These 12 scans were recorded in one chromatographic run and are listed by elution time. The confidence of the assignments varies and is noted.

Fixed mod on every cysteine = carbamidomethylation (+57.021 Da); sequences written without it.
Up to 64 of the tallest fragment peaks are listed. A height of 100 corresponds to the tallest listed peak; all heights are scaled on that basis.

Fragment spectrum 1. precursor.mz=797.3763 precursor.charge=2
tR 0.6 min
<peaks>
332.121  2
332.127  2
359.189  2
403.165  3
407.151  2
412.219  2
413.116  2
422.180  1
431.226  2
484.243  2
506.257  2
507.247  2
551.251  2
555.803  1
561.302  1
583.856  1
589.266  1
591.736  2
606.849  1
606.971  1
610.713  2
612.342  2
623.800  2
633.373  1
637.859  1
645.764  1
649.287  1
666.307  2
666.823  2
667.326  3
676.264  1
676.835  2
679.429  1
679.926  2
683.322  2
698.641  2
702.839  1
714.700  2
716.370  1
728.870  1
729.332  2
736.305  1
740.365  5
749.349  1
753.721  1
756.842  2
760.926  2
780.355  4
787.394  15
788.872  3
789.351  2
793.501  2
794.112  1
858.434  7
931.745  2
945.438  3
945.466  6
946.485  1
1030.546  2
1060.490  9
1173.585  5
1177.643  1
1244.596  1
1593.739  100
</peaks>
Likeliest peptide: DFSAIDSAPEEKER - 99%
Formula: C67H104N18O27; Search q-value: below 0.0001; Order taken from the database: D1-S3, P9-E10, E11-R14
Matched peaks:
<peaks>
332.121  2 [?]
332.127  2 [b3-H2O]
359.189  2 [?]
403.165  3 [b4-H2O]
407.151  2 [?]
412.219  2 [?]
413.116  2 [?]
422.180  1 [?]
431.226  2 [?]
484.243  2 [PEEK internal]
506.257  2 [?]
507.247  2 [?]
551.251  2 [?]
555.803  1 [?]
561.302  1 [y4]
583.856  1 [?]
589.266  1 [?]
591.736  2 [?]
606.849  1 [?]
606.971  1 [?]
610.713  2 [?]
612.342  2 [?]
623.800  2 [?]
633.373  1 [?]
637.859  1 [?]
645.764  1 [?]
649.287  1 [b6]
666.307  2 [?]
666.823  2 [?]
667.326  3 [?]
676.264  1 [?]
676.835  2 [?]
679.429  1 [?]
679.926  2 [?]
683.322  2 [?]
698.641  2 [?]
702.839  1 [?]
714.700  2 [?]
716.370  1 [?]
728.870  1 [?]
729.332  2 [?]
736.305  1 [b7]
740.365  5 [?]
749.349  1 [?]
753.721  1 [?]
756.842  2 [?]
760.926  2 [?]
780.355  4 [?]
787.394  15 [y6]
788.872  3 [precursor-NH3++]
789.351  2 [b8-H2O]
793.501  2 [?]
794.112  1 [?]
858.434  7 [y7]
931.745  2 [?]
945.438  3 [?]
945.466  6 [y8]
946.485  1 [?]
1030.546  2 [?]
1060.490  9 [y9]
1173.585  5 [y10]
1177.643  1 [?]
1244.596  1 [y11]
1593.739  100 [precursor]
</peaks>

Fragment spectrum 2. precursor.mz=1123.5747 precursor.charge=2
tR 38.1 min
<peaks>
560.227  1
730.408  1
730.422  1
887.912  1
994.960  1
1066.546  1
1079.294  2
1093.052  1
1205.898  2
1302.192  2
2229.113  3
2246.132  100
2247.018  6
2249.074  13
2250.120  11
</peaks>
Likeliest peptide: TSSDWTALSGDGPLKPSQATVK - 60%; anything else - 40%
Matched peaks:
<peaks>
560.227  1 [?]
730.408  1 [y7]
730.422  1 [?]
887.912  1 [?]
994.960  1 [?]
1066.546  1 [?]
1079.294  2 [?]
1093.052  1 [?]
1205.898  2 [?]
1302.192  2 [?]
2229.113  3 [?]
2246.132  100 [precursor]
2247.018  6 [?]
2249.074  13 [?]
2250.120  11 [?]
</peaks>

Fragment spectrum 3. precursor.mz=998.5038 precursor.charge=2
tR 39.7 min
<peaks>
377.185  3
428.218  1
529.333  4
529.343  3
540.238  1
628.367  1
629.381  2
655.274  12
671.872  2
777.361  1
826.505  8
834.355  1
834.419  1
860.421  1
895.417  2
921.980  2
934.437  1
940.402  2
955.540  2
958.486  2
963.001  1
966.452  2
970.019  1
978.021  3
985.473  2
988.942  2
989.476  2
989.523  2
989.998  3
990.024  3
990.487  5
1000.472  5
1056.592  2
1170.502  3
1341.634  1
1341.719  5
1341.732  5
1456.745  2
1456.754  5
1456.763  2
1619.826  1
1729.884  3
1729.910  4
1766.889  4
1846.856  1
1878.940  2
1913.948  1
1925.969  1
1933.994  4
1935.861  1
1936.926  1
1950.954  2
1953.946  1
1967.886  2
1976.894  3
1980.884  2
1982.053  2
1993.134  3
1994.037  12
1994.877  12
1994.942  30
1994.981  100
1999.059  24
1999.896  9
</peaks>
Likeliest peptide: TQFYDPTSTEPVTPIATK - 90%
Formula: C90H138N20O31; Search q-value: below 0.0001; Order taken from the database: T1-Q2, P6-S8, P11-T13, P14-K18
Matched peaks:
<peaks>
377.185  3 [b3]
428.218  1 [?]
529.333  4 [y5]
529.343  3 [?]
540.238  1 [b4]
628.367  1 [?]
629.381  2 [?]
655.274  12 [b5]
671.872  2 [?]
777.361  1 [?]
826.505  8 [y8]
834.355  1 [?]
834.419  1 [?]
860.421  1 [?]
895.417  2 [?]
921.980  2 [?]
934.437  1 [?]
940.402  2 [b8]
955.540  2 [y9]
958.486  2 [?]
963.001  1 [?]
966.452  2 [?]
970.019  1 [?]
978.021  3 [?]
985.473  2 [?]
988.942  2 [?]
989.476  2 [precursor-H2O++]
989.523  2 [?]
989.998  3 [precursor-NH3++]
990.024  3 [?]
990.487  5 [?]
1000.472  5 [?]
1056.592  2 [y10]
1170.502  3 [b10]
1341.634  1 [?]
1341.719  5 [?]
1341.732  5 [y13]
1456.745  2 [?]
1456.754  5 [y14]
1456.763  2 [?]
1619.826  1 [y15]
1729.884  3 [?]
1729.910  4 [?]
1766.889  4 [y16]
1846.856  1 [?]
1878.940  2 [?]
1913.948  1 [?]
1925.969  1 [?]
1933.994  4 [?]
1935.861  1 [?]
1936.926  1 [?]
1950.954  2 [?]
1953.946  1 [?]
1967.886  2 [?]
1976.894  3 [?]
1980.884  2 [?]
1982.053  2 [?]
1993.134  3 [?]
1994.037  12 [?]
1994.877  12 [?]
1994.942  30 [?]
1994.981  100 [?]
1999.059  24 [?]
1999.896  9 [?]
</peaks>

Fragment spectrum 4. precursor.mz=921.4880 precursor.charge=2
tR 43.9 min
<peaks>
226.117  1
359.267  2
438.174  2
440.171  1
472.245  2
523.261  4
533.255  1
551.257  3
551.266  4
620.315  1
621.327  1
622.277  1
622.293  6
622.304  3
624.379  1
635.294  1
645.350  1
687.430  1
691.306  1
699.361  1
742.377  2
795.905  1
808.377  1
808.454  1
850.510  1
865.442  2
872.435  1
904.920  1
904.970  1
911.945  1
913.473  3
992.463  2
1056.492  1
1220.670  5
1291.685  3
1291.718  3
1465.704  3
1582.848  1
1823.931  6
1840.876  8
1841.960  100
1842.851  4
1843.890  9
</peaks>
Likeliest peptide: HADNIAPCIYGGITLVK - 90%
Formula: C82H132N22O24S; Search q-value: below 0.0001; Order taken from the database: H1-N4, P7-I9, I13-T14, L15-K17
Matched peaks:
<peaks>
226.117  1 [?]
359.267  2 [y3]
438.174  2 [b4]
440.171  1 [?]
472.245  2 [?]
523.261  4 [a5]
533.255  1 [b5-H2O]
551.257  3 [b5]
551.266  4 [?]
620.315  1 [?]
621.327  1 [?]
622.277  1 [?]
622.293  6 [b6]
622.304  3 [?]
624.379  1 [?]
635.294  1 [b12++]
645.350  1 [?]
687.430  1 [y7]
691.306  1 [?]
699.361  1 [?]
742.377  2 [?]
795.905  1 [?]
808.377  1 [?]
808.454  1 [?]
850.510  1 [y8]
865.442  2 [?]
872.435  1 [?]
904.920  1 [?]
904.970  1 [?]
911.945  1 [?]
913.473  3 [?]
992.463  2 [b9]
1056.492  1 [?]
1220.670  5 [y11]
1291.685  3 [?]
1291.718  3 [y12]
1465.704  3 [b14-H2O]
1582.848  1 [?]
1823.931  6 [?]
1840.876  8 [?]
1841.960  100 [precursor]
1842.851  4 [?]
1843.890  9 [?]
</peaks>

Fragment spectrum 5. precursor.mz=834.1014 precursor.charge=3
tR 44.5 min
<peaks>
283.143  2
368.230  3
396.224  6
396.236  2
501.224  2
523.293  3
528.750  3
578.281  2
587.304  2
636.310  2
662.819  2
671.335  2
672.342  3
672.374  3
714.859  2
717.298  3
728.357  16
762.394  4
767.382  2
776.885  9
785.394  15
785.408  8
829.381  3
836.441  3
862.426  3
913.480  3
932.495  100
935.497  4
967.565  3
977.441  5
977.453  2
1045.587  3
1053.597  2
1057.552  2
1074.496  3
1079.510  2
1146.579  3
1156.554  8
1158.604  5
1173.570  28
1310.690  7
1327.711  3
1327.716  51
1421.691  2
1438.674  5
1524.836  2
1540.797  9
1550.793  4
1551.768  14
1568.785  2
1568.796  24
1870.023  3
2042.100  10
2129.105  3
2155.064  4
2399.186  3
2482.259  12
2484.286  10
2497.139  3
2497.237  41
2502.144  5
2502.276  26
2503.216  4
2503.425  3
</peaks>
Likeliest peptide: QGWFNTKDPVPANIPYQQVAAR - 90%
Formula: C114H170N32O32; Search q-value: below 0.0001; Order taken from the database: Q1-W3, F4-K7, P11-A12, P15-Y16, Q17-R22
Matched peaks:
<peaks>
283.143  2 [PAN internal]
368.230  3 [?]
396.224  6 [PANI internal]
396.236  2 [?]
501.224  2 [b4-H2O]
523.293  3 [y9++]
528.750  3 [b9-H2O++]
578.281  2 [b10-H2O++]
587.304  2 [?]
636.310  2 [?]
662.819  2 [b12-NH3++]
671.335  2 [b12++]
672.342  3 [?]
672.374  3 [y6]
714.859  2 [?]
717.298  3 [b6-NH3]
728.357  16 [b13++]
762.394  4 [?]
767.382  2 [?]
776.885  9 [?]
785.394  15 [?]
785.408  8 [?]
829.381  3 [?]
836.441  3 [?]
862.426  3 [b7]
913.480  3 [?]
932.495  100 [y8]
935.497  4 [?]
967.565  3 [?]
977.441  5 [?]
977.453  2 [b8]
1045.587  3 [y9]
1053.597  2 [?]
1057.552  2 [?]
1074.496  3 [b9]
1079.510  2 [?]
1146.579  3 [?]
1156.554  8 [b10-NH3]
1158.604  5 [?]
1173.570  28 [b10]
1310.690  7 [y12-NH3]
1327.711  3 [y12]
1327.716  51 [?]
1421.691  2 [?]
1438.674  5 [b13-NH3]
1524.836  2 [?]
1540.797  9 [a14]
1550.793  4 [b14-H2O]
1551.768  14 [b14-NH3]
1568.785  2 [b14]
1568.796  24 [?]
1870.023  3 [?]
2042.100  10 [?]
2129.105  3 [y19]
2155.064  4 [?]
2399.186  3 [?]
2482.259  12 [?]
2484.286  10 [?]
2497.139  3 [?]
2497.237  41 [?]
2502.144  5 [?]
2502.276  26 [?]
2503.216  4 [?]
2503.425  3 [?]
</peaks>

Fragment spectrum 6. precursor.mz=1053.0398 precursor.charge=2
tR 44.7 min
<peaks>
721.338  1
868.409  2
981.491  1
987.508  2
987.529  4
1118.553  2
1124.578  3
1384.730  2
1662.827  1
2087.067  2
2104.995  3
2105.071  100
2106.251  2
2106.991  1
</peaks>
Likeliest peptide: ISELYDFIHPNASATATVR - 90%
Formula: C94H145N25O30; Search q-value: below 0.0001; Order taken from the database: I1-L4, Y5-D6, P10-R19
Matched peaks:
<peaks>
721.338  1 [b6]
868.409  2 [b7]
981.491  1 [b8]
987.508  2 [?]
987.529  4 [y10]
1118.553  2 [b9]
1124.578  3 [y11]
1384.730  2 [y13]
1662.827  1 [y15]
2087.067  2 [?]
2104.995  3 [?]
2105.071  100 [precursor]
2106.251  2 [?]
2106.991  1 [?]
</peaks>

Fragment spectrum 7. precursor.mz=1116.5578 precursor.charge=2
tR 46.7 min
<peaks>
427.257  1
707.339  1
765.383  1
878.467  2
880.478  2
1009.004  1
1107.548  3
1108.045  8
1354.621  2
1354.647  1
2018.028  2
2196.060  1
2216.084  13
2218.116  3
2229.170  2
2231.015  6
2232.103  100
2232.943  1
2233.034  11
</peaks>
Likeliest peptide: QSHGLELIASENFVSENVMK - 60%; anything else - 40%
Matched peaks:
<peaks>
427.257  1 [?]
707.339  1 [y6]
765.383  1 [b7]
878.467  2 [b8]
880.478  2 [?]
1009.004  1 [y18++]
1107.548  3 [precursor-H2O++]
1108.045  8 [precursor-H2O++ M+1]
1354.621  2 [y12]
1354.647  1 [?]
2018.028  2 [?]
2196.060  1 [?]
2216.084  13 [?]
2218.116  3 [?]
2229.170  2 [?]
2231.015  6 [?]
2232.103  100 [?]
2232.943  1 [?]
2233.034  11 [?]
</peaks>

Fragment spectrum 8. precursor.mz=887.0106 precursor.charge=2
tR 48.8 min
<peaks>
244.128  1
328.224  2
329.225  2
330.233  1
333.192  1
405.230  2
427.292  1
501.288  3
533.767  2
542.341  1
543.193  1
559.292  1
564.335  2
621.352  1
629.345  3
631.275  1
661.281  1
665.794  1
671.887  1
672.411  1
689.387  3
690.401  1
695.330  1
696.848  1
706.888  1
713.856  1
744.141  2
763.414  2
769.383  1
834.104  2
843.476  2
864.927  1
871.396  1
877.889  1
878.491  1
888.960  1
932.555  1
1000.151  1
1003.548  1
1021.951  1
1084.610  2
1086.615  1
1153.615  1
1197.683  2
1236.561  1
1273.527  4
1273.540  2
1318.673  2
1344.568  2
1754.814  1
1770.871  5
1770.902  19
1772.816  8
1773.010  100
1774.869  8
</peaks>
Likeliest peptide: KGNLYLGALTIGAPAWK - 90%
Formula: C84H133N21O21; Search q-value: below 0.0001; Order taken from the database: K1-Y5, G7-L9, T10-I11, G12-A13, P14-A15, W16-K17
Matched peaks:
<peaks>
244.128  1 [?]
328.224  2 [?]
329.225  2 [?]
330.233  1 [?]
333.192  1 [y2]
405.230  2 [?]
427.292  1 [?]
501.288  3 [y4]
533.767  2 [?]
542.341  1 [?]
543.193  1 [?]
559.292  1 [b5-NH3]
564.335  2 [b11-NH3++]
621.352  1 [?]
629.345  3 [y6]
631.275  1 [?]
661.281  1 [?]
665.794  1 [?]
671.887  1 [y13-H2O++]
672.411  1 [?]
689.387  3 [b6]
690.401  1 [?]
695.330  1 [?]
696.848  1 [?]
706.888  1 [?]
713.856  1 [?]
744.141  2 [?]
763.414  2 [?]
769.383  1 [?]
834.104  2 [?]
843.476  2 [y8]
864.927  1 [?]
871.396  1 [?]
877.889  1 [?]
878.491  1 [precursor-NH3++]
888.960  1 [?]
932.555  1 [?]
1000.151  1 [?]
1003.548  1 [?]
1021.951  1 [?]
1084.610  2 [y11]
1086.615  1 [?]
1153.615  1 [?]
1197.683  2 [y12]
1236.561  1 [?]
1273.527  4 [?]
1273.540  2 [?]
1318.673  2 [?]
1344.568  2 [?]
1754.814  1 [?]
1770.871  5 [?]
1770.902  19 [?]
1772.816  8 [?]
1773.010  100 [precursor]
1774.869  8 [?]
</peaks>

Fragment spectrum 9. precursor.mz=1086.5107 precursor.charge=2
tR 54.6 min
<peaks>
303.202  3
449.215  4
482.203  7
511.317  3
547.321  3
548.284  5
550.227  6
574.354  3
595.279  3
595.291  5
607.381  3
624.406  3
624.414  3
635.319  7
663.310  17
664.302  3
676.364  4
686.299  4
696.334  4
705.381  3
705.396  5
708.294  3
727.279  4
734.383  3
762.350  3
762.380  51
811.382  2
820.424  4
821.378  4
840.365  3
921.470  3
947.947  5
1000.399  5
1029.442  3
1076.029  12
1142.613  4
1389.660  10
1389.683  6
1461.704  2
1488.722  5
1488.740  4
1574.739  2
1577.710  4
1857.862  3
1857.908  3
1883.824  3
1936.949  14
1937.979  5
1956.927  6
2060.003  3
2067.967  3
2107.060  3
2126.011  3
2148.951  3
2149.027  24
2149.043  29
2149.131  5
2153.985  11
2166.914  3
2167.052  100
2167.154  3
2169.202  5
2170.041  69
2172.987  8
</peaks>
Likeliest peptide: NYFGITDNYYTDMTGLVGK - 90%
Formula: C98H142N22O32S; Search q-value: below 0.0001; Order taken from the database: N1-Y2, F3-G4, D7-Y10, T14-L16, V17-K19
Matched peaks:
<peaks>
303.202  3 [y3]
449.215  4 [?]
482.203  7 [b4]
511.317  3 [?]
547.321  3 [?]
548.284  5 [?]
550.227  6 [?]
574.354  3 [y6]
595.279  3 [?]
595.291  5 [b5]
607.381  3 [?]
624.406  3 [?]
624.414  3 [?]
635.319  7 [?]
663.310  17 [?]
664.302  3 [?]
676.364  4 [?]
686.299  4 [?]
696.334  4 [b6]
705.381  3 [?]
705.396  5 [y7]
708.294  3 [?]
727.279  4 [?]
734.383  3 [?]
762.350  3 [?]
762.380  51 [?]
811.382  2 [?]
820.424  4 [y8]
821.378  4 [?]
840.365  3 [?]
921.470  3 [y9]
947.947  5 [y17++]
1000.399  5 [?]
1029.442  3 [?]
1076.029  12 [?]
1142.613  4 [?]
1389.660  10 [?]
1389.683  6 [?]
1461.704  2 [?]
1488.722  5 [?]
1488.740  4 [?]
1574.739  2 [?]
1577.710  4 [y14]
1857.862  3 [?]
1857.908  3 [?]
1883.824  3 [?]
1936.949  14 [?]
1937.979  5 [?]
1956.927  6 [?]
2060.003  3 [?]
2067.967  3 [?]
2107.060  3 [?]
2126.011  3 [?]
2148.951  3 [?]
2149.027  24 [?]
2149.043  29 [?]
2149.131  5 [?]
2153.985  11 [?]
2166.914  3 [?]
2167.052  100 [?]
2167.154  3 [?]
2169.202  5 [?]
2170.041  69 [?]
2172.987  8 [?]
</peaks>

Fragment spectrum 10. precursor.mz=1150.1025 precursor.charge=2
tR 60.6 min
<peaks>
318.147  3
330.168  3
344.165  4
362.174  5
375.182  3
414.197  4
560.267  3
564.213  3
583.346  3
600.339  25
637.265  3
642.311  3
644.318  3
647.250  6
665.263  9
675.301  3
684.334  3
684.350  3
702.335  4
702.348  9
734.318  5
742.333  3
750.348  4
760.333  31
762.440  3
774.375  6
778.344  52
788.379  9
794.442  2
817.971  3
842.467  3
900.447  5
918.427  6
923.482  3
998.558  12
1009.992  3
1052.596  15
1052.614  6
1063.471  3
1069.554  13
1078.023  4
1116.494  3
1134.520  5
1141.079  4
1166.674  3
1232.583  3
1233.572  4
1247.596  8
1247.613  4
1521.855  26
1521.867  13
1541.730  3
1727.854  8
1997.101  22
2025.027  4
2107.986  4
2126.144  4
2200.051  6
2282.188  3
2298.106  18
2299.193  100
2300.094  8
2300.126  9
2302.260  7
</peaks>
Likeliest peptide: DGMPYTLPTSALPLELPQVEK - 90%
Formula: C104H167N23O33S; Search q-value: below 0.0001; Order taken from the database: D1-M3, P4-Y5, P8-S10, P13-L14, E15-L16, P17-K21
Matched peaks:
<peaks>
318.147  3 [?]
330.168  3 [?]
344.165  4 [?]
362.174  5 [PYT internal]
375.182  3 [?]
414.197  4 [?]
560.267  3 [?]
564.213  3 [b5]
583.346  3 [y10++]
600.339  25 [y5]
637.265  3 [a6]
642.311  3 [?]
644.318  3 [?]
647.250  6 [b6-H2O]
665.263  9 [b6]
675.301  3 [?]
684.334  3 [?]
684.350  3 [?]
702.335  4 [?]
702.348  9 [?]
734.318  5 [?]
742.333  3 [?]
750.348  4 [a7]
760.333  31 [b7-H2O]
762.440  3 [?]
774.375  6 [?]
778.344  52 [b7]
788.379  9 [?]
794.442  2 [?]
817.971  3 [y15++]
842.467  3 [y7]
900.447  5 [?]
918.427  6 [?]
923.482  3 [?]
998.558  12 [y18++]
1009.992  3 [?]
1052.596  15 [y9]
1052.614  6 [?]
1063.471  3 [b10]
1069.554  13 [?]
1078.023  4 [?]
1116.494  3 [b11-H2O]
1134.520  5 [b11]
1141.079  4 [precursor-H2O++]
1166.674  3 [?]
1232.583  3 [?]
1233.572  4 [?]
1247.596  8 [b12]
1247.613  4 [?]
1521.855  26 [y14]
1521.867  13 [?]
1541.730  3 [?]
1727.854  8 [?]
1997.101  22 [?]
2025.027  4 [?]
2107.986  4 [?]
2126.144  4 [?]
2200.051  6 [?]
2282.188  3 [?]
2298.106  18 [?]
2299.193  100 [precursor]
2300.094  8 [?]
2300.126  9 [?]
2302.260  7 [?]
</peaks>

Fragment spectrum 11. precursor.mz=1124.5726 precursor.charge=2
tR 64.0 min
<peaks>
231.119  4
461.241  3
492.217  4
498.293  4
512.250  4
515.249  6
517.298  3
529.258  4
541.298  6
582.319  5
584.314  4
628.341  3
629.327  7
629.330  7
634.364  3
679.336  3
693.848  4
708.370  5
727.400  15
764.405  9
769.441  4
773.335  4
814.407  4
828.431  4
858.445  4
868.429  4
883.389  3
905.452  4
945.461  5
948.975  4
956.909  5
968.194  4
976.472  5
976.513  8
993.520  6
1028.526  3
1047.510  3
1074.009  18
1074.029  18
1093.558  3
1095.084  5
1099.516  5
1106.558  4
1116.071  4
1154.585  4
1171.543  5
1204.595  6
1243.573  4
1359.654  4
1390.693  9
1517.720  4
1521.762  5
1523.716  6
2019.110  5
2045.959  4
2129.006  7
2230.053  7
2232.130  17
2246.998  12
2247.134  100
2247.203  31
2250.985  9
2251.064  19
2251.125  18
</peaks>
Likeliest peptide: IDASAAVVMSVNNSLVCAGLEK - 90%
Formula: C94H162N26O33S2; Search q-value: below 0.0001; Order taken from the database: I1-A6, L15-C17, A18-K22
Matched peaks:
<peaks>
231.119  4 [?]
461.241  3 [?]
492.217  4 [?]
498.293  4 [?]
512.250  4 [?]
515.249  6 [?]
517.298  3 [y5]
529.258  4 [b6]
541.298  6 [?]
582.319  5 [?]
584.314  4 [?]
628.341  3 [b7]
629.327  7 [?]
629.330  7 [?]
634.364  3 [?]
679.336  3 [?]
693.848  4 [?]
708.370  5 [?]
727.400  15 [b8]
764.405  9 [?]
769.441  4 [?]
773.335  4 [?]
814.407  4 [?]
828.431  4 [?]
858.445  4 [b9]
868.429  4 [?]
883.389  3 [?]
905.452  4 [?]
945.461  5 [b10]
948.975  4 [?]
956.909  5 [?]
968.194  4 [?]
976.472  5 [?]
976.513  8 [y9]
993.520  6 [?]
1028.526  3 [?]
1047.510  3 [?]
1074.009  18 [?]
1074.029  18 [?]
1093.558  3 [?]
1095.084  5 [?]
1099.516  5 [?]
1106.558  4 [?]
1116.071  4 [precursor-NH3++]
1154.585  4 [?]
1171.543  5 [?]
1204.595  6 [y11]
1243.573  4 [?]
1359.654  4 [b14]
1390.693  9 [y13]
1517.720  4 [?]
1521.762  5 [y14]
1523.716  6 [?]
2019.110  5 [?]
2045.959  4 [?]
2129.006  7 [?]
2230.053  7 [?]
2232.130  17 [?]
2246.998  12 [?]
2247.134  100 [?]
2247.203  31 [?]
2250.985  9 [?]
2251.064  19 [?]
2251.125  18 [?]
</peaks>

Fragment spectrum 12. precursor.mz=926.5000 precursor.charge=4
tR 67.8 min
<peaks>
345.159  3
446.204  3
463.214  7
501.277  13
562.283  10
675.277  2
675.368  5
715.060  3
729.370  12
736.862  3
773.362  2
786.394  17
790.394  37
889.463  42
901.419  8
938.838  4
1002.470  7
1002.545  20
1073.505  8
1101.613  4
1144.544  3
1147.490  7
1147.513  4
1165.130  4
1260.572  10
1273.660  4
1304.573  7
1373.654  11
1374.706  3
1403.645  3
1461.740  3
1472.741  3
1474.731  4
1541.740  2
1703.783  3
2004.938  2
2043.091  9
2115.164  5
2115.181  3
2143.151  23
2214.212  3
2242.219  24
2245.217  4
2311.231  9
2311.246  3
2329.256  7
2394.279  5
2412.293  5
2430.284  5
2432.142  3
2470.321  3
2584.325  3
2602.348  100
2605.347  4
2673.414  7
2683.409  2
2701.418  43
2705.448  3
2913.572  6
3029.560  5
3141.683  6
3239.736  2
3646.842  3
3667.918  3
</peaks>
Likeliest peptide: INNLLSSDKLTIAHIHTGDVVSTGDVLVDLVDNSK - 90%
Formula: C160H268N44O56; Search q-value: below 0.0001; Order taken from the database: I1-L10, T11-V20, G24-D25, D32-K35
Matched peaks:
<peaks>
345.159  3 [?]
446.204  3 [?]
463.214  7 [y4]
501.277  13 [?]
562.283  10 [y5]
675.277  2 [?]
675.368  5 [y6]
715.060  3 [b20+++]
729.370  12 [?]
736.862  3 [?]
773.362  2 [y7-NH3]
786.394  17 [?]
790.394  37 [y7]
889.463  42 [y8]
901.419  8 [?]
938.838  4 [b27+++]
1002.470  7 [?]
1002.545  20 [y9]
1073.505  8 [?]
1101.613  4 [y10]
1144.544  3 [?]
1147.490  7 [?]
1147.513  4 [?]
1165.130  4 [b22++]
1260.572  10 [?]
1273.660  4 [y12]
1304.573  7 [?]
1373.654  11 [?]
1374.706  3 [y13]
1403.645  3 [?]
1461.740  3 [y14]
1472.741  3 [?]
1474.731  4 [?]
1541.740  2 [?]
1703.783  3 [?]
2004.938  2 [?]
2043.091  9 [?]
2115.164  5 [a20]
2115.181  3 [?]
2143.151  23 [b20]
2214.212  3 [a21]
2242.219  24 [b21]
2245.217  4 [?]
2311.231  9 [?]
2311.246  3 [b22-H2O]
2329.256  7 [b22]
2394.279  5 [?]
2412.293  5 [b23-H2O]
2430.284  5 [b23]
2432.142  3 [?]
2470.321  3 [?]
2584.325  3 [b25-H2O]
2602.348  100 [b25]
2605.347  4 [y25]
2673.414  7 [a26]
2683.409  2 [b26-H2O]
2701.418  43 [b26]
2705.448  3 [?]
2913.572  6 [b28]
3029.560  5 [?]
3141.683  6 [b30]
3239.736  2 [?]
3646.842  3 [?]
3667.918  3 [?]
</peaks>
Probable co-eluting peptide: NMVTGAAQMDGAILVCAATDGPMPQTR (3+), giving b3 at 345.159; b4 at 446.204; y4 at 501.277; y6 at 729.370; y7 at 786.394; y8 at 901.419; y9 at 1002.470; y10 at 1073.505; y11 at 1144.544; b12 at 1147.490; b13 at 1260.572; y12 at 1304.573; b14 at 1373.654; y13 at 1403.645; b17 at 1703.783; y24 at 2432.142

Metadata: Organism of origin: Chryseobacterium nematophagum. The digesting enzyme was trypsin. The instrument was timsTOF HT.